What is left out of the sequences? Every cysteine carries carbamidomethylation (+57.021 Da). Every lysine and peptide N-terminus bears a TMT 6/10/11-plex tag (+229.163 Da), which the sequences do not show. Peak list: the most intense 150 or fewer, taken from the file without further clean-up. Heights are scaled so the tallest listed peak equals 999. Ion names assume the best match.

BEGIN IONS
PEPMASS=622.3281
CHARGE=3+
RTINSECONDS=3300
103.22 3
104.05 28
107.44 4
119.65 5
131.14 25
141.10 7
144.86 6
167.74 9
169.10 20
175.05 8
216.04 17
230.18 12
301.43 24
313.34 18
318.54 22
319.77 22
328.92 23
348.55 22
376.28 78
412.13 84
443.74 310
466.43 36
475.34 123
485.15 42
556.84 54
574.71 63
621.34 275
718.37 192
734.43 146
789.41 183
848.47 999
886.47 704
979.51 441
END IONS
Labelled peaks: 376.28 (y1 +K), 475.34 (y2 +V), 718.37 (y3 +Y[Phospho]), 789.41 (y4 +A), 886.47 (y5 +P), 443.74 (y5++), 734.43 (b4), 848.47 (b5 +N), 979.51 (b6 +M), 141.10 (int PA-CO), 169.10 (int PA), 412.13 (int PAY[Phospho]), 104.05 (imm(M)), 216.04 (imm(Y(ph))), 131.14 (reporter ion)
Assignment: LYDLNMPAY[Phospho]VK
How sure: 99%
Modifications: phosphorylation on Y9
Molecular formula: C78[13C]8H136N15[15N]2O24PS
Error: +0.7 ppm
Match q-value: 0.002
Protein: SH2/SH3 adapter protein NCK1 (NCK1, P16333)
Location: 104-114
Residues whose order the peaks leave open: L1-L4

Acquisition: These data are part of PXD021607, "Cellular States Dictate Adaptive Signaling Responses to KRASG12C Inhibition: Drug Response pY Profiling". Source species: Homo sapiens. The sample: material: KRAS G12C lung cancer cell lines; genotype: KRAS G12C; extract: phosphotyrosine peptide enrichment (anti-pY-1000 and IMAC). Enzyme: trypsin. The mass spectrometer was Q Exactive.